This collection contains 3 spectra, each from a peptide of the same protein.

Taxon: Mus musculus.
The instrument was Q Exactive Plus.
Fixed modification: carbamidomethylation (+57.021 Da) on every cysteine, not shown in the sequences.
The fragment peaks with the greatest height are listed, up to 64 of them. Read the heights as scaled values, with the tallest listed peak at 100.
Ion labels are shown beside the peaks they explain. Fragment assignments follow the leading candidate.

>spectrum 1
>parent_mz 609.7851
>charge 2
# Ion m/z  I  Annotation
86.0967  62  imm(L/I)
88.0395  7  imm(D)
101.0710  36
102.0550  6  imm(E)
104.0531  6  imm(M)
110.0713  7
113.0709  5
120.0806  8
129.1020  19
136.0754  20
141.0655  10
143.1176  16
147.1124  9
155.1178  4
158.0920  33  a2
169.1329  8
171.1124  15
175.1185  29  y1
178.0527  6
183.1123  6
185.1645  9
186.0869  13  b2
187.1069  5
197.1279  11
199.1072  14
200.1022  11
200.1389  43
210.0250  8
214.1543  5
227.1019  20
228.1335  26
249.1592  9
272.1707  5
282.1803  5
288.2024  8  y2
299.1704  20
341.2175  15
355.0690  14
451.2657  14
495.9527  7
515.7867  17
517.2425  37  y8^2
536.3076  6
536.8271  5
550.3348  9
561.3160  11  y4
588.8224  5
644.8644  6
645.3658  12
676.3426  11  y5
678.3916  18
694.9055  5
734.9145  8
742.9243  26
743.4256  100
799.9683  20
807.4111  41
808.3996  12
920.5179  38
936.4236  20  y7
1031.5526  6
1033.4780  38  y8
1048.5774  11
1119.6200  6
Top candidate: NAPEMDCLIR (near certain)

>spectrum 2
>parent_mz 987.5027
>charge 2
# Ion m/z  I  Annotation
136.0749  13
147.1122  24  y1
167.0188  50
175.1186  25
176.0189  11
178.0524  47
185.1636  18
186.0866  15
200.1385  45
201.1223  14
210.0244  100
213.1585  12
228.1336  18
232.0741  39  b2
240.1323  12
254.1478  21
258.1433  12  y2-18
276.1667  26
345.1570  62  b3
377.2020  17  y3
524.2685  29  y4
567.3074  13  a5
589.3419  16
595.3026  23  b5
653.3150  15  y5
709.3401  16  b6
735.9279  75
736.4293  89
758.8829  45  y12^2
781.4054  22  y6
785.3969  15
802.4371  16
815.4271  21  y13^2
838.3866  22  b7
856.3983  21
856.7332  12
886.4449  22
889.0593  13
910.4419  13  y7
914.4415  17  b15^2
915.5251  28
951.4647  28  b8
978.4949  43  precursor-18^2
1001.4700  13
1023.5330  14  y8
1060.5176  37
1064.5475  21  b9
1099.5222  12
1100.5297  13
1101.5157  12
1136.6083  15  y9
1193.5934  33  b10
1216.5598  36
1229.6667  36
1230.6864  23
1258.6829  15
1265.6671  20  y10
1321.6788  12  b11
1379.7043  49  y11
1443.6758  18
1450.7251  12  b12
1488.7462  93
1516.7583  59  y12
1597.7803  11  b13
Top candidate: ACLIHNELLEKEFTEK (near certain)

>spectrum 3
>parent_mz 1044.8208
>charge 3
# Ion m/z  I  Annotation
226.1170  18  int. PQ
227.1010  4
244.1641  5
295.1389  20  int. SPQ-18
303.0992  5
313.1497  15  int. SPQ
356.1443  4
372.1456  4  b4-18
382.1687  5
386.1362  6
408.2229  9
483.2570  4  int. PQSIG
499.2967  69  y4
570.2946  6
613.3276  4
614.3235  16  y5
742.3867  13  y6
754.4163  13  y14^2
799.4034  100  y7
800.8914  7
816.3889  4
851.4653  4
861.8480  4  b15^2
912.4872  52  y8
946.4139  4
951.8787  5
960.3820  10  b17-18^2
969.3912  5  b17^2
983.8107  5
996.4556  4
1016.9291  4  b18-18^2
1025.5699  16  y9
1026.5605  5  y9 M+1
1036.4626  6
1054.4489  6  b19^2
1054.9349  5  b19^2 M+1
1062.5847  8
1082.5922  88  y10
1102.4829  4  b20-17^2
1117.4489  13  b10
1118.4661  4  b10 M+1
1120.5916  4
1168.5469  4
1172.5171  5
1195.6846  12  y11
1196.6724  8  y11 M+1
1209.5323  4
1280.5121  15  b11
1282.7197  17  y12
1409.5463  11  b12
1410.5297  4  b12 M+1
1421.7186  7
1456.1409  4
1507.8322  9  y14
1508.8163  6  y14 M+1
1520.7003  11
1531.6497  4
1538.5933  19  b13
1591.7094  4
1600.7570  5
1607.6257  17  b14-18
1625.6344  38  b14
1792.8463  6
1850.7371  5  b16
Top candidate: TSNSTESCHLYEESPQSIGLLGQDPNLR (near certain)

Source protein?
Protein TASOR (Tasor, Q69ZR9).